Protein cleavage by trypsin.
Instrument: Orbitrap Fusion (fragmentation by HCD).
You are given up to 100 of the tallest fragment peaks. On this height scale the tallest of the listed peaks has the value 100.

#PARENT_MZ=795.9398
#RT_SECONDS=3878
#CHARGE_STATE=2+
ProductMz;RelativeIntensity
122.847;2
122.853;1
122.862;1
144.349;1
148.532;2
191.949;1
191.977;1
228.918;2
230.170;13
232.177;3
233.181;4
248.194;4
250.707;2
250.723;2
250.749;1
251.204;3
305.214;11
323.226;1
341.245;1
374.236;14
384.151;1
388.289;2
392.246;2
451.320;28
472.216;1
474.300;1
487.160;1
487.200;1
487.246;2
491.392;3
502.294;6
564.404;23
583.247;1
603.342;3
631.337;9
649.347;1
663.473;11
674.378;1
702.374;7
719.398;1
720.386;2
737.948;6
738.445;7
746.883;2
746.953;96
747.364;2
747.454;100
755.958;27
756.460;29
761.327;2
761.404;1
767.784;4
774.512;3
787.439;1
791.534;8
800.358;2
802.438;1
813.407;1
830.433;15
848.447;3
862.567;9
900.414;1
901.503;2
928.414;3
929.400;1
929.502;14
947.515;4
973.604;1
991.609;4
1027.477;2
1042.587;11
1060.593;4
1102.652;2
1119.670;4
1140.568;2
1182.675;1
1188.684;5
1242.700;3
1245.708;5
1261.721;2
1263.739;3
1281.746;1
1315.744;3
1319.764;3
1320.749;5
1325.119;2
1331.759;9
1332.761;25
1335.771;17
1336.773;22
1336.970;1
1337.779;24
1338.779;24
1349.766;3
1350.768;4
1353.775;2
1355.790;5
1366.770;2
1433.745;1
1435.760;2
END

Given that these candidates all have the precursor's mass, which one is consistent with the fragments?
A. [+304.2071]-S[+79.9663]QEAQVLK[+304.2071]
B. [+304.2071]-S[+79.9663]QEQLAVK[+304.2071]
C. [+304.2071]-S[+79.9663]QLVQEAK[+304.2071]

A: [+304.2071]-S[+79.9663]QEAQVLK[+304.2071]. Ion matches (b and y): 12 for A, 6 for B and 5 for C.

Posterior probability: 0.99
What each peak is:
305.214 intact tag
451.320 y1
472.216 b1
502.294 b2-H3PO4
564.404 y2
583.247 b2-NH3
631.337 b3-H3PO4
663.473 y3
702.374 b4-H3PO4
746.953 p-H3PO4^2
747.454 p-H3PO4^2+i
774.512 y4-NH3
787.439 p-NH3^2
791.534 y4
800.358 b4
830.433 b5-H3PO4
862.567 y5
900.414 a5
928.414 b5
929.502 b6-H3PO4
973.604 y6-H2O
991.609 y6
1027.477 b6
1042.587 b7-H3PO4
1102.652 y7-NH3
1119.670 y7
1140.568 b7